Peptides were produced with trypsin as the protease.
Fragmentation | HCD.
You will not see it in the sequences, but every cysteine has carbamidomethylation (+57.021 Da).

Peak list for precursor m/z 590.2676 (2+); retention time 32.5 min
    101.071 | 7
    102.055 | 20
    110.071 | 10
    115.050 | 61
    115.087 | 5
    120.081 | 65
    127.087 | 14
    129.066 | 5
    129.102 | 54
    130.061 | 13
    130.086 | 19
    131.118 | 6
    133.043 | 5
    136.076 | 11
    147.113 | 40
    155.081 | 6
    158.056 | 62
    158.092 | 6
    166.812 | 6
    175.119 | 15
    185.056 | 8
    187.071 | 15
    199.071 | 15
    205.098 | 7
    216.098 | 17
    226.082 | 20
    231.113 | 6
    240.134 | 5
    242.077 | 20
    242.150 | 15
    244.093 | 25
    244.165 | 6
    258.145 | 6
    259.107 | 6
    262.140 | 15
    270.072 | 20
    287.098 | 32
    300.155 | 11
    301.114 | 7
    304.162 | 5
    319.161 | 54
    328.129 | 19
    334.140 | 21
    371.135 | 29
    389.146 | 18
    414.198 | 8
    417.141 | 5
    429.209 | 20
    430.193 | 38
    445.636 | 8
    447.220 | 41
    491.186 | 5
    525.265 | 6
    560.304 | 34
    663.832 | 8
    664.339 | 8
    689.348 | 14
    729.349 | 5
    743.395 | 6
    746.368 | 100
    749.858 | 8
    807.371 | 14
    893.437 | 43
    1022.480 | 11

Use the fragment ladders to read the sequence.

The precursor is at m/z 590.2676, its charge is 2+, and its neutral mass is 1178.521 Da.

Reading the y ions from the C-terminus, with water plus a proton (19.018) as the start:
y1 147.113: +128.095 = K
y2 262.140: +115.027 = D
y3 319.161: +57.021 = G
y4 447.220: +128.059 = Q
y5 560.304: +113.084 = L/I
y6 689.348: +129.044 = E
y7 746.368: +57.020 = G
y8 893.437: +147.069 = F
y9 1022.480: +129.043 = E
Beyond the last y ion, up to the whole peptide (MH+): 157.05 = N with the terminal +43.01

Reading the b ions from the N-terminus, with a proton (1.007) as the start:
b1 158.056: +157.049 = N with the terminal +43.01
b2 287.098: +129.042 = E
b4 491.186: +204.088 = perhaps F + G (order unknown)

The peptide matched here is [Carbamyl]-NEFGEIQGDK; its mass is calculated as 1178.520 Da. Caveat: nothing in these steps tells L from I.

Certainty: 99%
Fragment matches: 147.113 [y1] | 262.140 [y2] | 319.161 [y3] | 447.220 [y4] | 560.304 [y5] | 689.348 [y6] | 746.368 [y7] | 893.437 [y8] | 1022.480 [y9] | 158.056 [b1] | 287.098 [b2] | 491.186 [b4] | 129.102 [y1-H2O] | 130.086 [y1-NH3] | 429.209 [y4-H2O] | 430.193 [y4-NH3] | 729.349 [y7-NH3] | 270.072 [b2-NH3] | 417.141 [b3-NH3] | 130.061 [a1] | 259.107 [a2] | 187.071 [internal GE] | 205.098 [internal FG] | 242.150 [internal IQ] | 300.155 [internal GEI] | 301.114 [internal QGD] | 334.140 [internal EFG] | 414.198 [internal IQGD] | 101.071 [imm. Q] | 102.055 [imm. E] | 120.081 [imm. F]